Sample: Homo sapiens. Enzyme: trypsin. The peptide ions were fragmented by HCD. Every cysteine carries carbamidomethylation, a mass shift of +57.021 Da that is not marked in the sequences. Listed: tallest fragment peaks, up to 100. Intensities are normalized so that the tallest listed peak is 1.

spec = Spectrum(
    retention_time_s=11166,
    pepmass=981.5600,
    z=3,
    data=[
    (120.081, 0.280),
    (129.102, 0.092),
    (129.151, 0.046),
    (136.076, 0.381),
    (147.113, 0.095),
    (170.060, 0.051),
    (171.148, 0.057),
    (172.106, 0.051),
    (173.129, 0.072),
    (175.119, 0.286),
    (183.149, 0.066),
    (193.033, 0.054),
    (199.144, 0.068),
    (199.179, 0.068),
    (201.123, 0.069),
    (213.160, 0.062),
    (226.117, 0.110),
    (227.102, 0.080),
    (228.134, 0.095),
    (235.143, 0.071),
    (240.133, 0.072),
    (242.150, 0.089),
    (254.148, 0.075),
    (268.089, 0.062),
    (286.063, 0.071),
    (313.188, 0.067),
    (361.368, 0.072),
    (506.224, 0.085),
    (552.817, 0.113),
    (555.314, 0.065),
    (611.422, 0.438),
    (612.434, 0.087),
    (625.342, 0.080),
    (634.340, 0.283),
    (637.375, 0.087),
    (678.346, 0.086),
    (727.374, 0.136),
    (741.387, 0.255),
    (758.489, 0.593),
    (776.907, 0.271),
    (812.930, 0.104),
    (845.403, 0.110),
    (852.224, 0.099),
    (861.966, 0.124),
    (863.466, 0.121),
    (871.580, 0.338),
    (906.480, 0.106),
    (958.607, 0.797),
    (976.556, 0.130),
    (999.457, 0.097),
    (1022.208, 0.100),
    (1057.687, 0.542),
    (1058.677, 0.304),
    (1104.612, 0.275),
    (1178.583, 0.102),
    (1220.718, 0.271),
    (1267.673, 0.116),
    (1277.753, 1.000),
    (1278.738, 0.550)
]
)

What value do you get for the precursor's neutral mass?
Take the m/z, subtract 1.00728, multiply what remains by 3, and you get 2941.658 Da.

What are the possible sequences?
* VVGRPQPQ(deam)LQYVDALGYVSLFPLLLR [0.85]
* something else [0.15]

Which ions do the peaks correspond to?
ion	m/z
imm F	120.08
imm Y	136.08
a2	171.15
int(SL-CO)	173.13
y1	175.12
b2	199.14
int(SL)	201.12
int(PQ)	226.12
int(PQ(deam))	227.10
int(LQ)	242.15
int(QYVD)	506.22
y5	611.42
b11-H2O^2	625.34
b11^2	634.34
b6	637.38
b13^2	741.39
y6	758.49
b14^2	776.91
b16^2	861.97
b8	863.47
y7	871.58
y8	958.61
b9	976.56
b10	1104.61
b11	1267.67
y11	1277.75

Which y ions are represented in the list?
y1, y5, y6, y7, y8 and y11.

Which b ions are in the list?
b2, b6, b8, b9, b10, b11, b13, b14 and b16.

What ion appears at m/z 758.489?
m/z 758.489 corresponds to y6, i.e. the last 6 residues (FPLLLR), charge 1+.